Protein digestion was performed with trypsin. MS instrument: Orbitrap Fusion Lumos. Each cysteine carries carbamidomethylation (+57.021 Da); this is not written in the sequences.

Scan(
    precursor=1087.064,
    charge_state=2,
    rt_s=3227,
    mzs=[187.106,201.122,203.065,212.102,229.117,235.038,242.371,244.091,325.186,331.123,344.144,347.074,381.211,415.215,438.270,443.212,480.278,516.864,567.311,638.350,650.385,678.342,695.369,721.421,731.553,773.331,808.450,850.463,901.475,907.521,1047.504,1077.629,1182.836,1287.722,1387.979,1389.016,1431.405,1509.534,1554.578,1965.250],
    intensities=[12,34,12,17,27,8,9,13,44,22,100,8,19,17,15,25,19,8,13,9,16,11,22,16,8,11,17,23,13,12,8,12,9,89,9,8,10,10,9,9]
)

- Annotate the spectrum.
  344.144 (b(3)), 1287.722 (y(12)), 325.186 (internal IPN), 201.122 (a(2)), 229.117 (b(2)), 443.212 (b(4)), 850.463 (y(8)), 331.123 (internal SDQ), 480.278 (y(4)), 381.211 (y(3)), 415.215 (a(4)), 212.102 (internal PN), 721.421 (y(7)), 650.385 (y(6)), 438.270 (internal IPNL), 244.091 (internal DQ), 567.311 (internal PNLIE), 203.065 (internal SD), 187.106 (internal VS), 773.331 (b(7)), 638.350 (internal PNLIEA)

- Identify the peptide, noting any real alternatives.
  DLDVSDQIPNLIEAGIVSFK (near certain, 99%)

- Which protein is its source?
  Peptidase family U32 (Fjoh_1744, A5FJ37), residues 218 to 237.

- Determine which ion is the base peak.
  m/z: 344.144 | Ion: b(3) | Description: the first 3 residues (DLD), charge 1+

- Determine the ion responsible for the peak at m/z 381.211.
  The identity of the m/z 381.211 peak is y(3): the last 3 residues (SFK), charge 1+.